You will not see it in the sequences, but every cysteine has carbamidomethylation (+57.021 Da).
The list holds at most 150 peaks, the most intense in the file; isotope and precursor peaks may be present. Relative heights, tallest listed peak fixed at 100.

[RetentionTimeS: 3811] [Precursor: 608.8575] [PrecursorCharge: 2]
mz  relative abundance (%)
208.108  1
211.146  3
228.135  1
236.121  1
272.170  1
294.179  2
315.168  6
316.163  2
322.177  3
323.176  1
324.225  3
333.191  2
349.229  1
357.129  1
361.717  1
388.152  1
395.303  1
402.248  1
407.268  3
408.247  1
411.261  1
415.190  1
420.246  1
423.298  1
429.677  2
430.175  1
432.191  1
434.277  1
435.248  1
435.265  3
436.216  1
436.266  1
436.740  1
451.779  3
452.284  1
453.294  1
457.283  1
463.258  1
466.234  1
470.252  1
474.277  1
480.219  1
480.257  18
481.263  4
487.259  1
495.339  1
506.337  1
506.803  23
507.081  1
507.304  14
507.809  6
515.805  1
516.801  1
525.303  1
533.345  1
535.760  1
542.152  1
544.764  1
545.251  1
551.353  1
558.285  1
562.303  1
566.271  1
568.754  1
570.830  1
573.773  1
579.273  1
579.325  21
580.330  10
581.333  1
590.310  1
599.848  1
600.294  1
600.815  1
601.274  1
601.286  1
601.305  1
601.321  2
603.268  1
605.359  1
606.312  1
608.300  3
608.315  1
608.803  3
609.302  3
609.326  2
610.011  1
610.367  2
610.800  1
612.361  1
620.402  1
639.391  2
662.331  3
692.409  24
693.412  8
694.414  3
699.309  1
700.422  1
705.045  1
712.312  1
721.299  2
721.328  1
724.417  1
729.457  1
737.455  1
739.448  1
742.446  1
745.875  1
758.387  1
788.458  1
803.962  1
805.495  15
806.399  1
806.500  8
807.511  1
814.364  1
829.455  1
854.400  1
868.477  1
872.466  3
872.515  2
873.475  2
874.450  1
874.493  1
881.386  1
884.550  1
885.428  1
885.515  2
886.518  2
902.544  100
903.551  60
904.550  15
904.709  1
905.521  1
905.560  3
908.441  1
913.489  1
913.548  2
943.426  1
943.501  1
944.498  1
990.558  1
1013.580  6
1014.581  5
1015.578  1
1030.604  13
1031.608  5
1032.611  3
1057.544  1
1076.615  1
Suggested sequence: SVQPLLVFSAR
Confidence: firm
Also possible: nothing close
Calculated monoisotopic mass: 1215.6976 Da | Bond coverage: 7 of 10 | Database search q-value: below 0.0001
Assignments: internal PL 211.146, internal VQ 228.135, b_3 315.168, y_3-17 316.163, y_3 333.191, internal PLLV 423.298, y_8^2 451.779, internal QPLL 452.284, y_4 480.257, y_4 isotope 481.263, y_9-18^2 506.803, y_9-18^2 isotope 507.304, y_9-18^2 2nd isotope 507.809, y_9^2 515.805, b_5 525.303, y_5-17 562.303, y_5 579.325, y_5 isotope 580.330, y_5 2nd isotope 581.333, precursor-18^2 599.848, y_6 692.409, y_6 isotope 693.412, y_6 2nd isotope 694.414, b_7 737.455, y_7 805.495, y_7 isotope 806.500, y_8-17 885.515, y_8-17 isotope 886.518, y_8 902.544, y_8 isotope 903.551, y_8 2nd isotope 904.550, y_8 3rd isotope 905.560, y_9-17 1013.580, y_9-17 isotope 1014.581, y_9-17 2nd isotope 1015.578, y_9 1030.604, y_9 isotope 1031.608, y_9 2nd isotope 1032.611

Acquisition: This sample is of Adineta vaga origin. Sample details: material: whole animal soluble protein extract. The sample was digested using trypsin. The experiment used timsTOF Pro as its mass spectrometer.